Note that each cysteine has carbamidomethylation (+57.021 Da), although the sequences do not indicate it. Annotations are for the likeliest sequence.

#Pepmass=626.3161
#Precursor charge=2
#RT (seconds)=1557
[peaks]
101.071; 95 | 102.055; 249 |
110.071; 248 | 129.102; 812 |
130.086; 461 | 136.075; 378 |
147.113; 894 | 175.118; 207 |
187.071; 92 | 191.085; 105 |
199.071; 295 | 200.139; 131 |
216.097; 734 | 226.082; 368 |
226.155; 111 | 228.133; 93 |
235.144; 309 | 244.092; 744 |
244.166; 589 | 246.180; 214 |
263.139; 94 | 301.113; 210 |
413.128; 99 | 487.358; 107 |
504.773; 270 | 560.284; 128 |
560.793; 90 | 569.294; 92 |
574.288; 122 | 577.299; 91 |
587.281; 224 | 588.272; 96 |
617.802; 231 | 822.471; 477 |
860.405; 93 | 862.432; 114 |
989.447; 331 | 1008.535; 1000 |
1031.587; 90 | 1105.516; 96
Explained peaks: immonium E (102.055), y1-H2O (129.102), y1-NH3 (130.086), immonium Y (136.075), y1 (147.113), internal-EG (187.071), a2 (216.097), b2-H2O (226.082), b2 (244.092), y2 (246.180), b3 (301.113), b4-NH3 (413.128), y4 (487.358), y9++ (504.773), y10-H2O++ (560.284), y10++ (569.294), precursor-NH3++ (617.802), y7 (822.471), y9 (1008.535), b10 (1105.516)
Candidate: NEGEGYDKLVK - near certain, 99%
Mods: none | Formula: C54H86N14O20 | Theoretical neutral mass: 1250.6143 Da | Intensity explained: 68% | Bond coverage: 7 of 10 | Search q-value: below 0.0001 | Protein: Uncharacterized protein (100120779, A0A7M7G992) | Location: 402-412 | Species: Nasonia vitripennis | Measured neutral mass: 1250.618 Da | Order not shown by the fragments: G5-D7, K8-L9

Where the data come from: Sample: Nasonia vitripennis. Proteins were digested with trypsin. Spectrometer: Q Exactive HF.